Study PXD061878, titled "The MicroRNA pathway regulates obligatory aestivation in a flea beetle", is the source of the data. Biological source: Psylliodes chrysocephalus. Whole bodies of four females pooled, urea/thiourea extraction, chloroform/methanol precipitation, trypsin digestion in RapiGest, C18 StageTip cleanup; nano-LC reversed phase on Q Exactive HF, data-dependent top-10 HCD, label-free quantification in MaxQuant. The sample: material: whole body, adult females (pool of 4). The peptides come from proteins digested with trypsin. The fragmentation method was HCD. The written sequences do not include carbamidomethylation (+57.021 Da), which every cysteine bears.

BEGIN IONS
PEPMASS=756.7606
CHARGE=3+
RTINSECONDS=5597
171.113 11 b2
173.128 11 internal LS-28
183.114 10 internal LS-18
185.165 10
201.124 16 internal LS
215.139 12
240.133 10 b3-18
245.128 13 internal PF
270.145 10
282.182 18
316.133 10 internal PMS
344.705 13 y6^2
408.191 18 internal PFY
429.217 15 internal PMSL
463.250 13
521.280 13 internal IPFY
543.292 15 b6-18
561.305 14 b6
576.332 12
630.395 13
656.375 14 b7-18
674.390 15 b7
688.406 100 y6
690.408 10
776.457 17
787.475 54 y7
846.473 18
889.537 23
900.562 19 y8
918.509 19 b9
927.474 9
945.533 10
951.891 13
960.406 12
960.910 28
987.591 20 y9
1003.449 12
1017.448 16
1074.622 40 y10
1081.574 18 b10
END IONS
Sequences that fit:
  IGSVGFIPFYLSSIVPMSLIK	0.99
Calculated monoisotopic mass: 2267.2639 Da; Error: -1.8 ppm; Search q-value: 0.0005; Source protein: Very long-chain fatty acid transport protein (PSYICH_LOCUS1452, A0A9P0G527); Organism: Psylliodes chrysocephalus